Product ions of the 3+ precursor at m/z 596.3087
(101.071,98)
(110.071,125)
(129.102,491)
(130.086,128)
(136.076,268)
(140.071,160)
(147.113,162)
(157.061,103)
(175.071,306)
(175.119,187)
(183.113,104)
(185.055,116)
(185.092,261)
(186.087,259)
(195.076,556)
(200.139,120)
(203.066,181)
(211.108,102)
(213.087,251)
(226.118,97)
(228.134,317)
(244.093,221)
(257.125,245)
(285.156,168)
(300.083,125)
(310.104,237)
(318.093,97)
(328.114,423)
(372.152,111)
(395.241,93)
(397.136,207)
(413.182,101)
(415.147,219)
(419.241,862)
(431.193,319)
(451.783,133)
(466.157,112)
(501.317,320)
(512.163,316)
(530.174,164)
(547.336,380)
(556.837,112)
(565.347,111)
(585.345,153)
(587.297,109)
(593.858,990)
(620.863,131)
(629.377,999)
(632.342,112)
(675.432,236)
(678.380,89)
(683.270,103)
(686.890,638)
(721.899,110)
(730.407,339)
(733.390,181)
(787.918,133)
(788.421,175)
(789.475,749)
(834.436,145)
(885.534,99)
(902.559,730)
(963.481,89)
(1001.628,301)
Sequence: [-17.0265]-QTN[+0.9840]SDAGQVINKKPFR
Confidence: 0.99
Other possibilities: none
Mods: cyclisation to pyroglutamate on the N-terminus and deamidation on N3 | Formula: C77H123N23O26 | Theoretical neutral mass: 1785.9010 Da | Intensity explained: 81% | Bonds covered: 13 of 15 | Stretches of unproven order: Q1-T2, P14-F15
Matched peaks: y1 = 175.119, y3 = 419.241, y4 = 547.336, y5 = 675.432, y6 = 789.475, y6(2+) = 395.241, y7 = 902.559, y7(2+) = 451.783, y8 = 1001.628, y8(2+) = 501.317, y9(2+) = 565.347, y10(2+) = 593.858, y11(2+) = 629.377, y12(2+) = 686.890, y13(2+) = 730.407, y14(2+) = 787.918, b2 = 213.087, b3 = 328.114, b4 = 415.147, b5 = 530.174, y7-17 = 885.534, y9-17(2+) = 556.837, y10-17(2+) = 585.345, y11-17(2+) = 620.863, y12-17(2+) = 678.380, y13-17(2+) = 721.899, b2-18 = 195.076, b3-18 = 310.104, b4-18 = 397.136, b5-18 = 512.163, a2 = 185.092, internal N[+0.9840]S-28 = 175.071, internal N[+0.9840]S-18 = 185.055, internal GQ = 186.087, internal QV-28 = 200.139, internal N[+0.9840]S = 203.066, internal QV = 228.134, internal DAG = 244.093, internal AGQ = 257.125, internal GQV = 285.156, internal N[+0.9840]SD-18 = 300.083, internal N[+0.9840]SD = 318.093, internal DAGQ = 372.152, imm Q = 101.071, y14(2+) 13C = 788.421

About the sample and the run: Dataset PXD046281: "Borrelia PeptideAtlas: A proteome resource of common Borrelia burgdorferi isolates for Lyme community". The sample comes from Borreliella burgdorferi. Recorded for this sample: run type: fraction series; strain: B31-5A4; extract: total proteome, high pH reversed-phase fractionation; fraction: fraction 3.